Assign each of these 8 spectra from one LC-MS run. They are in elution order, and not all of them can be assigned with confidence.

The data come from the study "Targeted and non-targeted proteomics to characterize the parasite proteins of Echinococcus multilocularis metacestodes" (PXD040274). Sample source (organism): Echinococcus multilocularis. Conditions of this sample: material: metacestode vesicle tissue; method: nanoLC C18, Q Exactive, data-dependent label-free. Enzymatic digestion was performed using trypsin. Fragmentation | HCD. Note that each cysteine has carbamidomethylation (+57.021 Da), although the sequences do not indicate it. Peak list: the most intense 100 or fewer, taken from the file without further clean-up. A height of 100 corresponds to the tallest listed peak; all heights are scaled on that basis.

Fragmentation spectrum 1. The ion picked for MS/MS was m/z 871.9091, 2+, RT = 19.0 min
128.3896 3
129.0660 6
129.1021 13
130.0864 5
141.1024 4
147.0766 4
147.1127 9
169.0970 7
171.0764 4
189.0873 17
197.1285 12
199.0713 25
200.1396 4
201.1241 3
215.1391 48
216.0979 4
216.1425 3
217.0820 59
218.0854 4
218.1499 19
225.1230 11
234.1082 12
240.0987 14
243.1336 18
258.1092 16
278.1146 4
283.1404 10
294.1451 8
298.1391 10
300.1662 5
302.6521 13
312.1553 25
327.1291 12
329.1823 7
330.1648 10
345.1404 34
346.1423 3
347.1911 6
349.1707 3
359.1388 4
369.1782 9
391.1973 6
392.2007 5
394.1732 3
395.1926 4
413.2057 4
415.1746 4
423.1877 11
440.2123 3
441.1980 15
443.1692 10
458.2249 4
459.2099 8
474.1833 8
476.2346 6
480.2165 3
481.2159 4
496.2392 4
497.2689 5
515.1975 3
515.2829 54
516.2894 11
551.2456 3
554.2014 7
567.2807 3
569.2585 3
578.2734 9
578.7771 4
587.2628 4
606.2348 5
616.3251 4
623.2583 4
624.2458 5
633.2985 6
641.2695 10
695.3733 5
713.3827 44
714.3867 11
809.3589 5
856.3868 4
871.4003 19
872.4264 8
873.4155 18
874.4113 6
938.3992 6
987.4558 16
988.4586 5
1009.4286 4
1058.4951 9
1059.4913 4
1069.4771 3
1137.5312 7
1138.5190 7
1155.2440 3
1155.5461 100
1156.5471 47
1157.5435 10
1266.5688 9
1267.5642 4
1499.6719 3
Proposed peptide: EISEQPANCPTPAEAK isolated at M+1, near certain, 99%
Protein: Expressed conserved protein (EmuJ_000154700, A0A087VZR9)
Order not shown by the fragments: E1-I2, N8-C9, P12-A13
Peak identities:
147.1127,y1
218.1499,y2
347.1911,y3
515.2829,y5
616.3251,y6
713.3827,y7
987.4558,y9
1058.4951,y10
1155.5461,y11
578.2734,y11++
1499.6719,y14
243.1336,b2
330.1648,b3
459.2099,b4
587.2628,b5
129.1021,y1-H2O
130.0864,y1-NH3
200.1396,y2-H2O
201.1241,y2-NH3
329.1823,y3-H2O
497.2689,y5-H2O
695.3733,y7-H2O
856.3868,y8-NH3
1137.5312,y11-H2O
1138.5190,y11-NH3
1266.5688,y12-NH3
633.2985,y12-H2O++
225.1230,b2-H2O
312.1553,b3-H2O
441.1980,b4-H2O
569.2585,b5-H2O
215.1391,a2
871.4003,prec++
141.1024,internal PA-CO
169.0970,internal PA
189.0873,internal SE-CO
199.0713,internal SE-H2O
217.0820,internal SE
240.0987,internal EQ-H2O
258.1092,internal EQ
283.1404,internal PAN
298.1391,internal PAE
327.1291,internal SEQ-H2O
345.1404,internal SEQ
359.1388,internal CPT
369.1782,internal PAEA
443.1692,internal PANC
458.2249,internal ISEQ
496.2392,internal PTPAE
567.2807,internal PTPAEA
641.2695,internal PANCPT
216.1425,a2 13C
218.0854,internal SE 13C
346.1423,internal SEQ 13C
516.2894,y5 13C
578.7771,y11++ 13C
714.3867,y7 13C
988.4586,y9 13C
1059.4913,y10 13C
1156.5471,y11 13C
1157.5435,y11 13C2
1267.5642,y12-NH3 13C

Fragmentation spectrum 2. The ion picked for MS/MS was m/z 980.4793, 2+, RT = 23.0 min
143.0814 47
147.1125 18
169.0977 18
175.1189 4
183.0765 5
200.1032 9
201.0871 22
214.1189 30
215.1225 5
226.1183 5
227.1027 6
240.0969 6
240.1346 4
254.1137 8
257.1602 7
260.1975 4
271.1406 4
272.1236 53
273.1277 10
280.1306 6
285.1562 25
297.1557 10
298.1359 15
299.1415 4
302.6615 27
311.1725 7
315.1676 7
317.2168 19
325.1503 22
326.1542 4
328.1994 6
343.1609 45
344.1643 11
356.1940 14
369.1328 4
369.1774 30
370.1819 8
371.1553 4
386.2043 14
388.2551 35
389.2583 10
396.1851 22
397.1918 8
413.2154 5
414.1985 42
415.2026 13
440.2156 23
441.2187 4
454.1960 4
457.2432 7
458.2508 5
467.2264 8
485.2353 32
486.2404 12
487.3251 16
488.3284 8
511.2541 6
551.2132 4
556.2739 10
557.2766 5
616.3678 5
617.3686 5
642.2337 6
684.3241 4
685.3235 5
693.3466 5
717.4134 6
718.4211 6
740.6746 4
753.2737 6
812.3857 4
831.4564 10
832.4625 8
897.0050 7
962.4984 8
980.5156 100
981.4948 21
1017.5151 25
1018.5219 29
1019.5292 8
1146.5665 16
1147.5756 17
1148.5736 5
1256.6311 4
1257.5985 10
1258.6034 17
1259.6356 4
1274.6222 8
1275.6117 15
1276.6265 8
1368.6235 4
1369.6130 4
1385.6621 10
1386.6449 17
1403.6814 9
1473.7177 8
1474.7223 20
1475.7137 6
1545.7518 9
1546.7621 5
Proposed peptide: AAEAAAAQQEGENTEVAGLK isolated at M+2, near certain, 98%
Protein: Kinesin-like protein (EmuJ_001025000, A0A068YK45)
Order not shown by the fragments: G11-E12
Peak identities:
147.1125,y1
260.1975,y2
317.2168,y3
388.2551,y4
487.3251,y5
616.3678,y6
717.4134,y7
831.4564,y8
1017.5151,y10
1146.5665,y11
1274.6222,y12
1473.7177,y14
143.0814,b2
272.1236,b3
343.1609,b4
414.1985,b5
485.2353,b6
556.2739,b7
684.3241,b8
812.3857,b9
1257.5985,y12-NH3
1385.6621,y13-NH3
254.1137,b3-H2O
325.1503,b4-H2O
396.1851,b5-H2O
467.2264,b6-H2O
315.1676,a4
386.2043,a5
457.2432,a6
183.0765,internal AE-H2O
200.1032,internal AQ
201.0871,internal AE
214.1189,internal AAA
271.1406,internal AAQ
285.1562,internal AAAA
215.1225,internal AAA 13C
273.1277,b3 13C
326.1542,b4-H2O 13C
344.1643,b4 13C
389.2583,y4 13C
397.1918,b5-H2O 13C
415.2026,b5 13C
486.2404,b6 13C
488.3284,y5 13C
557.2766,b7 13C
617.3686,y6 13C
685.3235,b8 13C
718.4211,y7 13C
832.4625,y8 13C
1018.5219,y10 13C
1019.5292,y10 13C2
1147.5756,y11 13C
1148.5736,y11 13C2
1258.6034,y12-NH3 13C
1474.7223,y14 13C
1475.7137,y14 13C2

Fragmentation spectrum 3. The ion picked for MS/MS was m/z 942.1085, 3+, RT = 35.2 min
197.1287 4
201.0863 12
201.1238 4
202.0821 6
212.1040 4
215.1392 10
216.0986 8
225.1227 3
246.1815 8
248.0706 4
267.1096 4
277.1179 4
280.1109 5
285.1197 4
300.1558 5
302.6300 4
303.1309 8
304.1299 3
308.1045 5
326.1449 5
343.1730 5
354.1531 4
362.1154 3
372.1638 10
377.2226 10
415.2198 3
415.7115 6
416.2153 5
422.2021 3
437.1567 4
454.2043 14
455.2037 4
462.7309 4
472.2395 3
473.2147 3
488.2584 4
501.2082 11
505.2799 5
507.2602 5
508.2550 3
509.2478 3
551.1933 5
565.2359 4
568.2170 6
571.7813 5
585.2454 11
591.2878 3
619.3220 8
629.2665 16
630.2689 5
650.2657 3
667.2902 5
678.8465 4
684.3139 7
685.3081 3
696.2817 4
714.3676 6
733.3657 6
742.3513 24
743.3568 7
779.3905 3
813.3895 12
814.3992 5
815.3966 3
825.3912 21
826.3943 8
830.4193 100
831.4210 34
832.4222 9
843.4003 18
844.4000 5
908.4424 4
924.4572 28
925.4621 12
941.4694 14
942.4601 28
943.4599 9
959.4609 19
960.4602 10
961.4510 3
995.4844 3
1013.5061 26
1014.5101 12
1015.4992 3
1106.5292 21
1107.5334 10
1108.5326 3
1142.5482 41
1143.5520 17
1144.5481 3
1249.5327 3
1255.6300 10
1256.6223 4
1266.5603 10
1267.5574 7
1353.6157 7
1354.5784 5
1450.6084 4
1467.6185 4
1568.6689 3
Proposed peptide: AYHEQLTVAEITNSCFEPNNQMVK isolated at M+1, near certain, 99%
Protein: Tubulin alpha chain (EmuJ_000413200, A0A068Y1I2)
Order not shown by the fragments: A1-H3, V8-A9, N13-S14, V23-K24
Peak identities:
246.1815,y2
377.2226,y3
505.2799,y4
619.3220,y5
733.3657,y6
830.4193,y7
415.7115,y7++
959.4609,y8
1106.5292,y9
1266.5603,y10
1568.6689,y13
372.1638,b3
501.2082,b4
629.2665,b5
742.3513,b6
843.4003,b7
422.2021,b7++
1013.5061,b9
507.2602,b9++
1142.5482,b10
571.7813,b10++
1255.6300,b11
678.8465,b12++
488.2584,y4-NH3
813.3895,y7-NH3
1249.5327,y10-NH3
1450.6084,y12-NH3
354.1531,b3-H2O
825.3912,b7-H2O
924.4572,b8-H2O
462.7309,b8-H2O++
995.4844,b9-H2O
473.2147,a4
197.1287,internal LT-H2O
201.0863,internal AE
201.1238,internal TV
202.0821,internal NS
212.1040,internal PN
215.1392,internal LT
216.0986,internal TN
248.0706,internal SC
267.1096,internal HE
277.1179,internal FE
280.1109,internal CF-CO
285.1197,internal TNS-H2O
300.1558,internal VAE
303.1309,internal TNS
308.1045,internal CF
326.1449,internal PNN
362.1154,internal NSC
415.2198,internal AEIT
416.2153,internal ITNS
454.2043,internal PNNQ
472.2395,internal EQLT
508.2550,internal HEQL
585.2454,internal PNNQM
684.3139,internal PNNQMV
455.2037,internal PNNQ 13C
630.2689,b5 13C
743.3568,b6 13C
814.3992,y7-NH3 13C
815.3966,y7-NH3 13C2
826.3943,b7-H2O 13C
831.4210,y7 13C
832.4222,y7 13C2
844.4000,b7 13C
925.4621,b8-H2O 13C
960.4602,y8 13C
1014.5101,b9 13C
1107.5334,y9 13C
1108.5326,y9 13C2
1143.5520,b10 13C
1144.5481,b10 13C2
1256.6223,b11 13C
1267.5574,y10 13C

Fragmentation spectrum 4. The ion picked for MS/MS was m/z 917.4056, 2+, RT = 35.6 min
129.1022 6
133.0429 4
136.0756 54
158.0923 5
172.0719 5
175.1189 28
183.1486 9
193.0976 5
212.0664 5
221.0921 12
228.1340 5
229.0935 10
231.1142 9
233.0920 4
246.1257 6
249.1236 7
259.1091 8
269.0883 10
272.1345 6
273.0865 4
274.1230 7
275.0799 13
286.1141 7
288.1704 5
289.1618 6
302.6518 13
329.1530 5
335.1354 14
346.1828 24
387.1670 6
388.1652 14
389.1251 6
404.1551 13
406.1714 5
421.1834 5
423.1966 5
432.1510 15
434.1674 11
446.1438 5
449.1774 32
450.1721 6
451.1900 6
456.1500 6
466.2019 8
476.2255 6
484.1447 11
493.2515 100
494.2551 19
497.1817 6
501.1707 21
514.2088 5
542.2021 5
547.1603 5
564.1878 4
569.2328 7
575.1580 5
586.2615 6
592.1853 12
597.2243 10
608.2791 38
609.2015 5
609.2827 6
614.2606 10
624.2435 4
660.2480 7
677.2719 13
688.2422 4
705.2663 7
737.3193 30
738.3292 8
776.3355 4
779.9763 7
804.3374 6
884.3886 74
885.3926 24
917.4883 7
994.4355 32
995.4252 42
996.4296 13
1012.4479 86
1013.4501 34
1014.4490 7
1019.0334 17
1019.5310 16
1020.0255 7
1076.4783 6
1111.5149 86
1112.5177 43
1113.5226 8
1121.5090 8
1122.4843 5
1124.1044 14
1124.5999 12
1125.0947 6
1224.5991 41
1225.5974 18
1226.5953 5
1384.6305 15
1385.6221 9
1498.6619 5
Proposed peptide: YGNNCLVQFEDFGNR isolated at M+1, near certain, 99%
Protein: Malic enzyme (A0A068Y2R7)
Order not shown by the fragments: Y1-G2
Peak identities:
175.1189,y1
289.1618,y2
346.1828,y3
493.2515,y4
608.2791,y5
737.3193,y6
884.3886,y7
1012.4479,y8
1111.5149,y9
1224.5991,y10
1384.6305,y11
1498.6619,y12
221.0921,b2
335.1354,b3
449.1774,b4
609.2015,b5
158.0923,y1-NH3
272.1345,y2-NH3
329.1530,y3-NH3
476.2255,y4-NH3
994.4355,y8-H2O
995.4252,y8-NH3
432.1510,b4-NH3
592.1853,b5-NH3
705.2663,b6-NH3
804.3374,b7-NH3
193.0976,a2
421.1834,a4
172.0719,internal GN
228.1340,internal VQ
229.0935,internal NN
246.1257,internal CL-CO
274.1230,internal CL
275.0799,internal NC
286.1141,internal GNN
388.1652,internal NCL
389.1251,internal NNC
434.1674,internal DFGN
446.1438,internal GNNC
133.0429,immonium C(cam)
136.0756,immonium Y
494.2551,y4 13C
609.2827,y5 13C
738.3292,y6 13C
885.3926,y7 13C
996.4296,y8-NH3 13C
1013.4501,y8 13C
1014.4490,y8 13C2
1112.5177,y9 13C
1113.5226,y9 13C2
1225.5974,y10 13C
1226.5953,y10 13C2
1385.6221,y11 13C

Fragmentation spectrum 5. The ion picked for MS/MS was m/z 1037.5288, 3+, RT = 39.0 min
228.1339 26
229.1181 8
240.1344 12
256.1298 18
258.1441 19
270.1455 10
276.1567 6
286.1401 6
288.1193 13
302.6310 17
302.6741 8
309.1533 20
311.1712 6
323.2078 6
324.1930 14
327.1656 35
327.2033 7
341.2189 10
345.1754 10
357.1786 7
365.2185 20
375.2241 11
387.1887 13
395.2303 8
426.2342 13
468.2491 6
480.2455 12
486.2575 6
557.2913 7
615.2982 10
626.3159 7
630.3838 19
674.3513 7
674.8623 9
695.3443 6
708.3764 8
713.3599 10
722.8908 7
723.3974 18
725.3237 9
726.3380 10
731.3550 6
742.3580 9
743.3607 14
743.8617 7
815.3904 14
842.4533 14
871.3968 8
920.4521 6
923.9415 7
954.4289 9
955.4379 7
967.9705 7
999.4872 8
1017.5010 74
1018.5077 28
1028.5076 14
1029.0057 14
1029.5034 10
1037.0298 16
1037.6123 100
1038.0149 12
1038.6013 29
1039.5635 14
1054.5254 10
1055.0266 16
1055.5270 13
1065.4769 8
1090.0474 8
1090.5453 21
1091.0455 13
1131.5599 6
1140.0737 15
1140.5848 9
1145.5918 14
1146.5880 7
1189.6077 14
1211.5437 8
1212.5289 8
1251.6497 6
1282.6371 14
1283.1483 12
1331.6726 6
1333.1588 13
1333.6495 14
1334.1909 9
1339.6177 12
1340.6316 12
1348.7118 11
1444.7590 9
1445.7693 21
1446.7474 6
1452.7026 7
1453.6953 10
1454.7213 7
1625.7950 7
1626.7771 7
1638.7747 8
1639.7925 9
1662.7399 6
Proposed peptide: AVSSVTGEVVAGVQN[+0.9840]ASVIKEQTQNMDFAK isolated at M+2, toss-up, 60%; else AVSSVTGEVVAGVQNASVIKEQ[+0.9840]TQNMDFAK isolated at M+2, long shot, 15%; else AVSSVTGEVVAGVQ[+0.9840]NASVIKEQTQNMDFAK isolated at M+2, long shot, 15%
Protein: Huntingtin interacting protein 1 (EmuJ_000728100, A0A068Y8Z2)
Peak identities (top candidate):
365.2185,y3
480.2455,y4
725.3237,y6
954.4289,y8
1211.5437,y10
1339.6177,y11
1452.7026,y12
1055.0266,y19++
1090.5453,y20++
1140.0737,y21++
1189.6077,y22++
1282.6371,y24++
1333.1588,y25++
258.1441,b3
345.1754,b4
731.3550,b8
1065.4769,y9-NH3
967.9705,y17-H2O++
1017.5010,y18-H2O++
1131.5599,y21-NH3++
240.1344,b3-H2O
327.1656,b4-H2O
426.2342,b5-H2O
713.3599,b8-H2O
1453.6953,b16-NH3
228.1339,internal VAG
286.1401,internal GEV
288.1193,internal TGE
327.2033,internal VVAG
387.1887,internal VTGE
955.4379,y8 13C
1055.5270,y19++ 13C
1091.0455,y20++ 13C
1140.5848,y21++ 13C
1283.1483,y24++ 13C
1333.6495,y25++ 13C
1340.6316,y11 13C

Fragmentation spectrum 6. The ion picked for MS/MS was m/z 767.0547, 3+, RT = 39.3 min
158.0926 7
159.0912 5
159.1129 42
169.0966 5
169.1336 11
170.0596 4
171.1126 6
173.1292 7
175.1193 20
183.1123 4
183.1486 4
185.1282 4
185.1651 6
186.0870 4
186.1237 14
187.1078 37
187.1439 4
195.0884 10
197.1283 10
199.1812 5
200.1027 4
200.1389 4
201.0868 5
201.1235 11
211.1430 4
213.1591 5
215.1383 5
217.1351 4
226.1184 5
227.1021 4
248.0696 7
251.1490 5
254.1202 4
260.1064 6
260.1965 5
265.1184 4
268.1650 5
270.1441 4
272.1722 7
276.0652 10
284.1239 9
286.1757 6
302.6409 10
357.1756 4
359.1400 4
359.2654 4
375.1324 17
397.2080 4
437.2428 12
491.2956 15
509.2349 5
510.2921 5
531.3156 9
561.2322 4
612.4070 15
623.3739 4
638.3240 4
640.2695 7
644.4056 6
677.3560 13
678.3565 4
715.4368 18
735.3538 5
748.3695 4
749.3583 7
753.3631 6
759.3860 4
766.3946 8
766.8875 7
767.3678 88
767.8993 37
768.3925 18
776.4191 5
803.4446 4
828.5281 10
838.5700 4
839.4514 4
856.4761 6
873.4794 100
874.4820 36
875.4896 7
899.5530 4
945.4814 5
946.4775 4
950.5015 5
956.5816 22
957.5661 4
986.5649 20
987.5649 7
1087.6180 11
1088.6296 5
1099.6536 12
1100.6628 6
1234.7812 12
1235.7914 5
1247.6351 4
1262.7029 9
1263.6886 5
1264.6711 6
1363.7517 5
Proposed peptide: SVVCDVGSMTYLLPVADTSKR isolated at M+1, near certain, 99%
Protein: Ester hydrolase C11orf54 (EmuJ_000699900, A0A068Y3Y1)
Order not shown by the fragments: S1-V2, C4-D5, V6-M9, A16-D17, T18-K20
Peak identities:
175.1193,y1
491.2956,y4
677.3560,y6
776.4191,y7
873.4794,y8
437.2428,y8++
986.5649,y9
1099.6536,y10
1262.7029,y11
1363.7517,y12
187.1078,b2
286.1757,b3
561.2322,b5
158.0926,y1-NH3
759.3860,y7-NH3
169.0966,b2-H2O
268.1650,b3-H2O
159.1129,a2
375.1324,internal VCD
678.3565,y6 13C
874.4820,y8 13C
875.4896,y8 13C2
987.5649,y9 13C
1100.6628,y10 13C

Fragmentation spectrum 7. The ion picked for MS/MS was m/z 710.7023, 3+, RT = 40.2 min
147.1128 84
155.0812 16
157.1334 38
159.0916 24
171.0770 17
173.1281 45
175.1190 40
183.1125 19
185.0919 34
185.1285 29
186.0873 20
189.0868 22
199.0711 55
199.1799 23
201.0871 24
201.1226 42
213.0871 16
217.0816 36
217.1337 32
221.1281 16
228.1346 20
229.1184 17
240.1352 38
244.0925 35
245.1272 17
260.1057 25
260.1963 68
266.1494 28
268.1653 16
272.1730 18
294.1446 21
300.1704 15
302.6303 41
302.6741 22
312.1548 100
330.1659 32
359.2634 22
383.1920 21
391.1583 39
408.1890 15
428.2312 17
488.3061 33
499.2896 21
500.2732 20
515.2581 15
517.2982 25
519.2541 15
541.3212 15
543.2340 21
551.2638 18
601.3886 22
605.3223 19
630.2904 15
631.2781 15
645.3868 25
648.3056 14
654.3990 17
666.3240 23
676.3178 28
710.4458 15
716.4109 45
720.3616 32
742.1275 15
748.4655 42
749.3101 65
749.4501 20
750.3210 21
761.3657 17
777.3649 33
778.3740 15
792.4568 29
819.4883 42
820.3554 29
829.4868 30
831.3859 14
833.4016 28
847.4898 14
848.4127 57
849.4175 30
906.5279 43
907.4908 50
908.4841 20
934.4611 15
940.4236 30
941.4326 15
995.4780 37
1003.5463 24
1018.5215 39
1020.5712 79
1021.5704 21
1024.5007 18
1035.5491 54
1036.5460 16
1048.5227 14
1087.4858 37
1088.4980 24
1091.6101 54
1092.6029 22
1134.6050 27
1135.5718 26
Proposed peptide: LSEKFDQFVQDFKQELK isolated at M+1, near certain, 99%
Protein: Protein TFG (A0A068Y6Q3)
Order not shown by the fragments: L1-S2, K4-F5, Q14-E15
Peak identities:
147.1128,y1
260.1963,y2
517.2982,y4
645.3868,y5
792.4568,y6
907.4908,y7
1035.5491,y8
1134.6050,y9
201.1226,b2
330.1659,b3
605.3223,b5
720.3616,b6
848.4127,b7
995.4780,b8
499.2896,y4-H2O
500.2732,y4-NH3
1018.5215,y8-NH3
183.1125,b2-H2O
312.1548,b3-H2O
831.3859,b7-NH3
173.1281,a2
391.1583,internal FDQ
519.2541,internal KFDQ
849.4175,b7 13C
1036.5460,y8 13C

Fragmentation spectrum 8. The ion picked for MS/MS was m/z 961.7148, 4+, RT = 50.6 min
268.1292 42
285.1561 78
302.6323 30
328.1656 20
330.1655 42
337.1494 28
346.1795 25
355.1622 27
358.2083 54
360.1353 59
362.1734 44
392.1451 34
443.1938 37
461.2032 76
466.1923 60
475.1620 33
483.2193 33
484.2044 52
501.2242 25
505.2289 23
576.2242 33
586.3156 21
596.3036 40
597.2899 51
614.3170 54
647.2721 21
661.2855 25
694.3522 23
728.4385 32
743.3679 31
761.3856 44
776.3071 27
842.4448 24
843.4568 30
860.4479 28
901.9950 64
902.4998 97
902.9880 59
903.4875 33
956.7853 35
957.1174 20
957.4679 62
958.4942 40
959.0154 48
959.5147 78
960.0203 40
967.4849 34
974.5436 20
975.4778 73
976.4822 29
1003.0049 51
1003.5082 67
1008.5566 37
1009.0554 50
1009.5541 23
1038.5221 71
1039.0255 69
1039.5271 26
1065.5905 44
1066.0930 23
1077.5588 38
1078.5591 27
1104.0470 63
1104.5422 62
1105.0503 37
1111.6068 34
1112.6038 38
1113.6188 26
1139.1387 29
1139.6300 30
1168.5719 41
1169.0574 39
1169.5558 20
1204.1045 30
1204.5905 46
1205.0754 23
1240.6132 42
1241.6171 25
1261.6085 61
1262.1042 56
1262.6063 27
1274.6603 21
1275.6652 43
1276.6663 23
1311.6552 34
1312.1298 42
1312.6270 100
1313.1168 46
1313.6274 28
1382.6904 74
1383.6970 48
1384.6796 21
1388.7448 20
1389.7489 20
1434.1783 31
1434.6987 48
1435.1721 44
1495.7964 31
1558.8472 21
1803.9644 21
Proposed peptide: QGVSEIFVDPFTDAEMAAETAHLAAYSFDELKNPK isolated at M+2, near certain, 99%
Protein: Leucine aminopeptidase protein (EmuJ_001133600, A0A068YN75)
Order not shown by the fragments: Q1-V3, S4-E5, P10-F11, E19-H22, S27-F28, E30-K32, N33-K35
Peak identities:
358.2083,y3
728.4385,y6
843.4568,y7
1077.5588,y9
1240.6132,y10
1311.6552,y11
1382.6904,y12
1495.7964,y13
967.4849,y17++
1003.0049,y18++
1038.5221,y19++
1104.0470,y20++
1168.5719,y21++
1204.1045,y22++
1261.6085,y23++
1312.1298,y24++
1434.1783,y26++
285.1561,b3
501.2242,b5
614.3170,b6
761.3856,b7
860.4479,b8
975.4778,b9
958.4942,y17-H2O++
268.1292,b3-NH3
355.1622,b4-NH3
483.2193,b5-H2O
484.2044,b5-NH3
596.3036,b6-H2O
597.2899,b6-NH3
743.3679,b7-H2O
842.4448,b8-H2O
957.4679,b9-H2O
586.3156,a6
330.1655,internal SEI
362.1734,internal FVD
392.1451,internal FDE
461.2032,internal DPFT
505.2289,internal FDEL
661.2855,internal PFTDAE
976.4822,b9 13C
1003.5082,y18++ 13C
1039.0255,y19++ 13C
1039.5271,y19++ 13C2
1078.5591,y9 13C
1104.5422,y20++ 13C
1105.0503,y20++ 13C2
1241.6171,y10 13C
1262.1042,y23++ 13C
1262.6063,y23++ 13C2
1312.6270,y24++ 13C
1383.6970,y12 13C